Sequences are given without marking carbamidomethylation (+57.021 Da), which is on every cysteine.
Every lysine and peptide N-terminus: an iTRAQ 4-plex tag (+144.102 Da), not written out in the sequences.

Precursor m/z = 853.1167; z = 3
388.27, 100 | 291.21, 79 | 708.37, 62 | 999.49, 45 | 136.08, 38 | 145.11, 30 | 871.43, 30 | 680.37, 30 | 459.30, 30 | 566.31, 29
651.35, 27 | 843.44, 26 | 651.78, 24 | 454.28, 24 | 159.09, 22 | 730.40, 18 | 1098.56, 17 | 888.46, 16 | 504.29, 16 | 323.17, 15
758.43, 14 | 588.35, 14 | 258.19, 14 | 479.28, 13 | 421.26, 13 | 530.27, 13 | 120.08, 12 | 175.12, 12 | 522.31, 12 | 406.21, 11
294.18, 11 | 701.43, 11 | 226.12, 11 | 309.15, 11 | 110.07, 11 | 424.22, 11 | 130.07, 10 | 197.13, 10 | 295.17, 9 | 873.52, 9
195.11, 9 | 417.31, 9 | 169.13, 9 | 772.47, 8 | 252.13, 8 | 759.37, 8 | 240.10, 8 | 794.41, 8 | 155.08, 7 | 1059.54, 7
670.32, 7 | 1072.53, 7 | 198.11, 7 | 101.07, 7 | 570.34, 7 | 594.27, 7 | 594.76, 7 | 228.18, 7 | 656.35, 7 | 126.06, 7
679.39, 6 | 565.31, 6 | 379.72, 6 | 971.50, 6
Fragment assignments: y1 +K 291.21; y2 +P 388.27; y3 +A 459.30; y4 +E 588.35; y5 +I 701.43; y6 +A 772.47; y7 +T 873.52; y13(2+) 730.40; b1 +L 258.19; b2 +Y 421.26; b3 +T 522.31; b4 +E 651.35; b5 +G 708.37; b6 +Y 871.43; b7 +Q 999.49; b8 +V 1098.56; y4-H2O 570.34; b3-H2O 504.29; a5 680.37; a6 843.44; a7 971.50; PG internal 155.08; VP-CO internal 169.13; PP internal 195.11; VP internal 197.13; PGA internal 226.12; PPG internal 252.13; VPP internal 294.18; PPGA internal 323.17; PPGAT internal 424.22; imm. Q 101.07; imm. Y 136.08; intact tag 145.11
Leading candidate: LYTEGYQVPPGATYTAIEAPK
ID confidence: 99%
Modifications: only the fixed ones
Calculated monoisotopic mass: 2556.3355 Da
Error: -2.8 ppm
Intensity explained: 68%
Cleavages seen: 15 of 20
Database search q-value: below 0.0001
Protein match: NADH dehydrogenase [ubiquinone] iron-sulfur protein 2, mitochondrial (Ndufs2, Q91WD5)
Position in protein: 384-404
Organism: Mus musculus
Observed mass: 2556.328 Da
Residues whose order the peaks leave open: P9-Y14

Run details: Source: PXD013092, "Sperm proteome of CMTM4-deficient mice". Source species: Mus musculus. Sample conditions: material: sperm; itraq mix: Cmtm4 knockout and wild type. Digestion was done with trypsin. MS used: Q Exactive.